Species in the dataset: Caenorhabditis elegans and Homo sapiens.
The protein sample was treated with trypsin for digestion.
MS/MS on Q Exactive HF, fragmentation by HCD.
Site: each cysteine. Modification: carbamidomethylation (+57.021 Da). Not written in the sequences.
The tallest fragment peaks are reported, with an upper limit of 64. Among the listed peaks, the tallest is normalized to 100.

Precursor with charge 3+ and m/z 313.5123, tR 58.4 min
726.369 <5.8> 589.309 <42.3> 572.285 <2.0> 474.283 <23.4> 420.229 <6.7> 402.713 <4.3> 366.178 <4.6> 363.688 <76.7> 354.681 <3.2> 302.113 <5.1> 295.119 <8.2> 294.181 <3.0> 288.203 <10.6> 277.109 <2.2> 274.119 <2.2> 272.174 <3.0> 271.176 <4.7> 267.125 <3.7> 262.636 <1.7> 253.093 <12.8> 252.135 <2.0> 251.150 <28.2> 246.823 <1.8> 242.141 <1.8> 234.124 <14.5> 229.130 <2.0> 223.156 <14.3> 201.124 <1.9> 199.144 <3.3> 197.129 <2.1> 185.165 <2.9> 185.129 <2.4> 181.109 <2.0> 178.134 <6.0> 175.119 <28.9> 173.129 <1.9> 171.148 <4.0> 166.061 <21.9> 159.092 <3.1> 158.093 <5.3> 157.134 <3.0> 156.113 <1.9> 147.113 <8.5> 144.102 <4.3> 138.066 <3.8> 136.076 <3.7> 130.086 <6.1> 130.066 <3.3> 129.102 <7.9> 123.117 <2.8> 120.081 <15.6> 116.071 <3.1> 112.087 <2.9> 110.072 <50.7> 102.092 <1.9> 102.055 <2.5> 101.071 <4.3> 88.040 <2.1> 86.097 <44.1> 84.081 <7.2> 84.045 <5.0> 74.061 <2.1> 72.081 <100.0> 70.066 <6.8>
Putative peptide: VLHDWIR
Probability: 0.99
Not ruled out: none
Formula: C44H67N13O10
Calculated mass: 937.5134 Da
Mass error: +1.8 ppm
Matched intensity: 72%
Cleavages seen: 6 of 6
Protein match: Ribosomal RNA processing protein 1 homolog (rrp-1, Q18674)
Location: 30-36
Organism: Caenorhabditis elegans
Observed mass: 937.515 Da
Order not shown by the fragments: none
Explained peaks: 72.081 = immonium V, 86.097 = immonium L/I, 88.040 = immonium D, 110.072 = immonium H, 112.087 = immonium R-NH3, 158.093 = y_1-NH3, 159.092 = immonium W, 175.119 = y_1, 185.165 = a_2, 223.156 = LH-CO internal, 229.130 = y_3-NH3^2, 251.150 = LH internal, 253.093 = HD internal, 271.176 = y_2-NH3, 274.119 = DW-CO internal, 288.203 = y_2, 302.113 = DW internal, 354.681 = y_5-H2O^2, 363.688 = y_5^2, 366.178 = LHD internal, 420.229 = y_6^2, 474.283 = y_3, 572.285 = y_4-NH3, 589.309 = y_4, 726.369 = y_5